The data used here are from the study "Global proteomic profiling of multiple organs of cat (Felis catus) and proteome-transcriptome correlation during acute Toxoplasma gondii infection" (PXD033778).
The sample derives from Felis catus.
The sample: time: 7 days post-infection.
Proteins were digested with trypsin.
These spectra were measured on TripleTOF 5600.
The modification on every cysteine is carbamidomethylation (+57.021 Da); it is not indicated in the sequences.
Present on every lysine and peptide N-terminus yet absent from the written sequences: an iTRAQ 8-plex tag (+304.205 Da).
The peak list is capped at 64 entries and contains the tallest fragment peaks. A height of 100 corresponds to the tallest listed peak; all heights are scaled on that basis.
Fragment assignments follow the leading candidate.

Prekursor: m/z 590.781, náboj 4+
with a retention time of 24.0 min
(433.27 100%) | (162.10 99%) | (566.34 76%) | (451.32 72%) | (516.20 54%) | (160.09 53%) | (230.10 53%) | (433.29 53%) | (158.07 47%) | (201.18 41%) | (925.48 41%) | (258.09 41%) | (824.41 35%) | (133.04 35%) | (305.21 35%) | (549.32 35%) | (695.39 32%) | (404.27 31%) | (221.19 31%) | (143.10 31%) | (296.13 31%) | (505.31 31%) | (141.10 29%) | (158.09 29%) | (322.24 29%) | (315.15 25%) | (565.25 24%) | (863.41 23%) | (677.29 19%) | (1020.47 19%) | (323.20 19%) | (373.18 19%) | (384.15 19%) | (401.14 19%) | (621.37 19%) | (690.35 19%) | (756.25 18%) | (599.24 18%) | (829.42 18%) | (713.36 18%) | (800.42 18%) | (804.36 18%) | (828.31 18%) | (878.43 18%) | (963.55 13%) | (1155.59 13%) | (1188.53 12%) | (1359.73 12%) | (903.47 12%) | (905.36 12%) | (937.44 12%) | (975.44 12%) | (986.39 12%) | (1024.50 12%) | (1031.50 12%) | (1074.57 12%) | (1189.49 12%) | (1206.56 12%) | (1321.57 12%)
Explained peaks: 451.32 is y1 +K | 566.34 is y2 +D | 695.39 is y3 +E | 925.48 is y5 +TE | 1155.59 is y7 +MV | 433.27 is b1 +Q | 690.35 is b3 +PC | 549.32 is y2-17
Candidate sequences:
1. QPCPSESDMVTEEDK 99%
Modifications: only the fixed ones | Molecular formula: C83[13C]14H158N24[15N]2O37S2 | Theoretical neutral mass: 2359.1133 Da | Share of listed intensity explained: 23% | Bonds covered: 7 of 14 | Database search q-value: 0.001 | Protein match: PC4 and SFRS1-interacting protein (PSIP1, Q66T72) | Protein positions: 202-216 | Measured neutral mass: 2359.095 Da | Order not fixed by the main ion series: P2-C3, P4-D8, M9-V10, T11-E12